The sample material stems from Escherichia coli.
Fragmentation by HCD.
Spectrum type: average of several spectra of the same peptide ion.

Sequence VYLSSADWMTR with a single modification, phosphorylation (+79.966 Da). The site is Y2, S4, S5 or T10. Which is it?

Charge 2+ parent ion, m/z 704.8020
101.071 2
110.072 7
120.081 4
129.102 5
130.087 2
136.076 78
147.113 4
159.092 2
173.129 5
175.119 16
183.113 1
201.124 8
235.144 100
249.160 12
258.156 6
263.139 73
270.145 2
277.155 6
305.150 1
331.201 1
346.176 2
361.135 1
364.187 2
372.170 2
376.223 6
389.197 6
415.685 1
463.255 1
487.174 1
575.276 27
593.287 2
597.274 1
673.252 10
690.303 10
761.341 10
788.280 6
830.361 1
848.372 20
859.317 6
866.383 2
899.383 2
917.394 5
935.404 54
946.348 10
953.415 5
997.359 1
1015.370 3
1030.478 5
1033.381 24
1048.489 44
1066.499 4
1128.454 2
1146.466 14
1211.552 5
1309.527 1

Assigned site T10: VYLSSADWMT(+79.97)R. The modification must be on T10, not on S5, to fit y4 at 673.252, y5 at 788.280 and y6 at 859.317. A fit to y4 at 673.252, y5 at 788.280 and y7 at 946.348 is obtained with T10 and not with S4. Looking at b2 at 263.139, y8 at 1033.381 and y9 at 1146.466, the match is with T10, not with Y2.

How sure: 0.99
Annotated peaks:
mz,ion
136.076,Y immonium
159.092,W immonium
173.129,internal-LS-CO
175.119,y1
183.113,internal-LS-H2O
201.124,internal-LS
235.144,a2
249.160,internal-YL-CO
258.156,y2-H3PO4
263.139,b2
277.155,internal-YL
346.176,internal-YLS-H2O
361.135,internal-SSAD
364.187,internal-YLS
376.223,b3
389.197,y3-H3PO4
463.255,b4
487.174,y3
575.276,y4-H3PO4
673.252,y4
690.303,y5-H3PO4
761.341,y6-H3PO4
788.280,y5
848.372,y7-H3PO4
859.317,y6
935.404,y8-H3PO4
946.348,y7
1015.370,y8-H2O
1033.381,y8
1048.489,y9-H3PO4
1128.454,y9-H2O
1146.466,y9
1211.552,y10-H3PO4
1309.527,y10